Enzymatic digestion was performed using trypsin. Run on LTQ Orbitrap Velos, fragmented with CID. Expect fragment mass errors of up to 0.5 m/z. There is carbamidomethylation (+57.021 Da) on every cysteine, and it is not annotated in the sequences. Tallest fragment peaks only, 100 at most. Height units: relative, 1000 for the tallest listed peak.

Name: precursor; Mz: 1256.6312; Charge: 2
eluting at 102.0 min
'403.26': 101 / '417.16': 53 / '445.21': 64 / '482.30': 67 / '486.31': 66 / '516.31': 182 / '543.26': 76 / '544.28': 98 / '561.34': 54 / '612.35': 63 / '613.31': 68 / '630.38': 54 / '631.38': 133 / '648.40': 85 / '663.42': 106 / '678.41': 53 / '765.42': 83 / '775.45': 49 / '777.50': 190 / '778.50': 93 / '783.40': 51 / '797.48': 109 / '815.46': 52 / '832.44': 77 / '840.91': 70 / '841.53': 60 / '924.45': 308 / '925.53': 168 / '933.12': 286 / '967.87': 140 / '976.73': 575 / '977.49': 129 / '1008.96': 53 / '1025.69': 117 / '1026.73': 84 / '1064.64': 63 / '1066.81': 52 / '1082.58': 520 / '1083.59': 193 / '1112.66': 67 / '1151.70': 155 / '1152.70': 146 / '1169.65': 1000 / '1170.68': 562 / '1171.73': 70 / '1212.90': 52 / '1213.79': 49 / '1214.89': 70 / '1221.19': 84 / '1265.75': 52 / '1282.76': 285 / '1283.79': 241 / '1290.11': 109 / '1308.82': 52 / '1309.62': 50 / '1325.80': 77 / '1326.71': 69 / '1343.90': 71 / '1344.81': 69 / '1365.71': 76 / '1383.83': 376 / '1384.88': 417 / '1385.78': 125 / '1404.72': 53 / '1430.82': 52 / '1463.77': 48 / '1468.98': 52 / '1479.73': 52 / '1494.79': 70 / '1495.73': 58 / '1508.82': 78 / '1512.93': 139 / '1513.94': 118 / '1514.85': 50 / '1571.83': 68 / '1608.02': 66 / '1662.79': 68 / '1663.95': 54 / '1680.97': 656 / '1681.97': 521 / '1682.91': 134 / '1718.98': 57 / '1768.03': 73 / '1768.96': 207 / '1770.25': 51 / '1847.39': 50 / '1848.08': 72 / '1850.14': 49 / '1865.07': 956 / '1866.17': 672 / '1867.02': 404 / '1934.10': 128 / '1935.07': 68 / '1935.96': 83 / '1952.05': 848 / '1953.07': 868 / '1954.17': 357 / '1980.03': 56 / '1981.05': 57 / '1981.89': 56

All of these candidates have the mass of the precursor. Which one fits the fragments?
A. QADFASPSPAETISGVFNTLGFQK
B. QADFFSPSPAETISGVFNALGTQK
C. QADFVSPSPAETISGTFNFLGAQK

Answer: C
Matching the b and y ions to the spectrum gives 2 for A, 2 for B and 24 for C.

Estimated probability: 0.90
Fragment annotation: y4 at 403.26, b4-NH3 at 445.21, y5 at 516.31, b5-H2O at 543.26, b5-NH3 at 544.28, b5 at 561.34, b6-H2O at 630.38, b6-NH3 at 631.38, b6 at 648.40, y6 at 663.42, y7 at 777.50, y7 13C at 778.50, b8-NH3 at 815.46, b8 at 832.44, y16²⁺ at 840.91, y8 at 924.45, y8 13C at 925.53, y18²⁺ at 933.12, y19²⁺ at 976.73, y9 at 1025.69, y9 13C at 1026.73, y10-H2O at 1064.64, y10 at 1082.58, y10 13C at 1083.59, b11-NH3 at 1112.66, y11-H2O at 1151.70, y11 at 1169.65, y11 13C at 1170.68, y12-NH3 at 1265.75, y12 at 1282.76, y12 13C at 1283.79, b13-H2O at 1325.80, y13-H2O at 1365.71, y13 at 1383.83, b14 at 1430.82, y14-H2O at 1494.79, y14 at 1512.93, y14 13C at 1513.94, b16-NH3 at 1571.83, y16 at 1680.97, y16 13C at 1681.97, b17-NH3 at 1718.98, y17 at 1768.03, y18-NH3 at 1848.08, y18 at 1865.07, y18 13C at 1866.17, y19-H2O at 1934.10, y19 at 1952.05, y19 13C at 1953.07, b19-NH3 at 1980.03, b19-NH3 13C at 1981.05